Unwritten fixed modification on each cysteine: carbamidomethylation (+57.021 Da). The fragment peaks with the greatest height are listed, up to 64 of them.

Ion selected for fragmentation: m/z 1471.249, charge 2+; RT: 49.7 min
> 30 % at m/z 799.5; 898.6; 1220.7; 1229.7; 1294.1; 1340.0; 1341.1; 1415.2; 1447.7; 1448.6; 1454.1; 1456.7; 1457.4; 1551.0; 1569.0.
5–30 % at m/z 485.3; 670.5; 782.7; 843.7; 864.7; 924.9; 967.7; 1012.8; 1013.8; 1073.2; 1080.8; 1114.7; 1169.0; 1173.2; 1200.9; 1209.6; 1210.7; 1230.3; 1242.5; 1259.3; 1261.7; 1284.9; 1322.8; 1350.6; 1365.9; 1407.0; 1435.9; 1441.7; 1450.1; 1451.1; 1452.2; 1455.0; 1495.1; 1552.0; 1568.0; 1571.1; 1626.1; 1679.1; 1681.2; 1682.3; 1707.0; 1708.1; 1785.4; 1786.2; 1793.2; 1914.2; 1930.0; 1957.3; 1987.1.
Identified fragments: b(4) 485.3, b(6) 670.5, b(7) 799.5, b(8) 898.6, b(9)-H2O 967.7, y(10) 1012.8, y(10) isotope 1013.8, b(10)-H2O 1114.7, y(11) 1169.0, y(22)++ 1200.9, b(11) 1261.7, y(24)++ 1294.1, y(13)-NH3 1322.8, y(13) 1340.0, y(13) isotope 1341.1, y(15) 1568.0, y(16) 1681.2, y(16) isotope 1682.3, b(17) 1930.0, y(18) 1957.3, b(18) 1987.1
Peptide candidates: {"(+26.02)-SLEEGQEVSFEIVEGNRGPQASNVVKL": "90%"}
Theoretical neutral mass: 2940.4829 Da; Bond coverage: 13 of 26; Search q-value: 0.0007; Source protein: Cold shock protein CspD (cspD, P51777); Organism: Bacillus subtilis; Measured neutral mass: 2940.483 Da; Order not fixed by the main ion series: S1-E3, F10-E11, V13-E14, G15-N16, P19-L27

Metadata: The sample comes from Bacillus subtilis subsp. subtilis str. 168. Sample details: strain: 168 trp+; material: cells (intracellular proteins); extract: Lys-C digest; method: LTQ Orbitrap Elite, CID. Ions fragmented via CID. Fragment masses are of low resolution, good to about 0.5 m/z.